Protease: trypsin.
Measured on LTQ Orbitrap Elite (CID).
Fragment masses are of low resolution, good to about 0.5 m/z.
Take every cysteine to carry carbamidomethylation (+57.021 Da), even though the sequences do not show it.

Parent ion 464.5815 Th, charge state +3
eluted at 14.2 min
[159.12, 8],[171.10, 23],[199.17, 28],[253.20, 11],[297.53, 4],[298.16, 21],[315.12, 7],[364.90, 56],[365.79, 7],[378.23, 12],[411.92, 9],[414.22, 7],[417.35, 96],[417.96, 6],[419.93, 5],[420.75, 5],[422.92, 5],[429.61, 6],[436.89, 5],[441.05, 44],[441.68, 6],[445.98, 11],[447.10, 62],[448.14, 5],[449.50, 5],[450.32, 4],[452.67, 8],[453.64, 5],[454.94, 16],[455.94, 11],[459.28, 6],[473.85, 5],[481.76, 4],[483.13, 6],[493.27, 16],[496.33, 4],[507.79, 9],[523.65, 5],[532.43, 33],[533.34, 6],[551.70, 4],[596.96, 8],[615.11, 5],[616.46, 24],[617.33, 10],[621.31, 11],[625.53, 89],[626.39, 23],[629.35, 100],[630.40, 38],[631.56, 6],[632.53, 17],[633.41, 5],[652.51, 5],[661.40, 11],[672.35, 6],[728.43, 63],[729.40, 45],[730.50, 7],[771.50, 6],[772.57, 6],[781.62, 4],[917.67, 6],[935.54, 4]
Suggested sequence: AAWKTNVKDSSGK (99%)
Modifications: none
Formula: C60H98N18O20
Calculated monoisotopic mass: 1390.7205 Da
Intensity explained: 33%
Backbone bonds with an ion: 9 of 12
Observed mass: 1390.723 Da
Order not shown by the fragments: S10-K13
Explained peaks:
| m/z | ion |
|---|---|
| 159.12 | immonium W |
| 378.23 | y4+ |
| 417.35 | y11+++ |
| 417.96 | y8++ |
| 441.05 | y12+++ |
| 493.27 | y5+ |
| 507.79 | b9++ |
| 532.43 | y10++ |
| 616.46 | y11-H2O++ |
| 621.31 | y6+ |
| 625.53 | y11++ |
| 672.35 | b6+ |
| 771.50 | b7+ |
| 935.54 | y9+ |